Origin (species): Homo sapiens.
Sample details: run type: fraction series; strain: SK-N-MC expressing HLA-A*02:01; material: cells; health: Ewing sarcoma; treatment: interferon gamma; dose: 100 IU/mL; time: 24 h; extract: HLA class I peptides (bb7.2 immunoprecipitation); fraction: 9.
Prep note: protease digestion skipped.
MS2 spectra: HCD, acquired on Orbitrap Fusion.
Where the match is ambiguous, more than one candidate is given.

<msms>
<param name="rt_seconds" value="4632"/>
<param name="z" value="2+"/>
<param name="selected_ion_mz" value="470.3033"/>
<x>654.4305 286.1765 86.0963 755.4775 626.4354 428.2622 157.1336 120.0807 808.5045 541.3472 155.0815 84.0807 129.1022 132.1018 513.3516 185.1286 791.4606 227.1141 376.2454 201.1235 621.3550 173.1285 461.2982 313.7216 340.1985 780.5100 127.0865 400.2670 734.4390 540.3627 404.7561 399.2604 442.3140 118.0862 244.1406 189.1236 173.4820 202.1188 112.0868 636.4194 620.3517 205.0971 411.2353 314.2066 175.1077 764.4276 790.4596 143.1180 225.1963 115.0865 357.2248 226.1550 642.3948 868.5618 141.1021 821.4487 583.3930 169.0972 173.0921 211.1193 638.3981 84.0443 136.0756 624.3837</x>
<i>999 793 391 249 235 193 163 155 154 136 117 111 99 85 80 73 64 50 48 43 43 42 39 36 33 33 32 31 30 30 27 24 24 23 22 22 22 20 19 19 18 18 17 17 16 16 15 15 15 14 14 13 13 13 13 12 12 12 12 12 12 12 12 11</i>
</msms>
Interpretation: ALSRLLPGL (near certain, 99%)
PTMs: none
Formula: C43H78N12O11
Precursor mass error: +0.8 ppm
Bonds covered: 7 of 8
Protein match: Dynein axonemal assembly factor 5 (DNAAF5, Q86Y56)
Protein positions: 30-38
Species: Homo sapiens
Stretches of unproven order: S3-R4
What each peak is: 86.0963 = imm. L/I, 112.0868 = imm. R-17, 127.0865 = internal PG-28, 132.1018 = y1, 155.0815 = internal PG, 157.1336 = a2, 173.1285 = internal LS-28, 185.1286 = b2, 189.1236 = y2, 201.1235 = internal LS, 244.1406 = internal SR, 286.1765 = y3, 357.2248 = internal LSR, 376.2454 = b7^2+, 399.2604 = y4, 400.2670 = a4, 404.7561 = b8^2+, 411.2353 = b4-17, 428.2622 = b4, 461.2982 = precursor-18^2+, 513.3516 = a5, 541.3472 = b5, 626.4354 = a6, 636.4194 = b6-18, 654.4305 = b6, 755.4775 = y7, 780.5100 = a8, 808.5045 = b8, 868.5618 = y8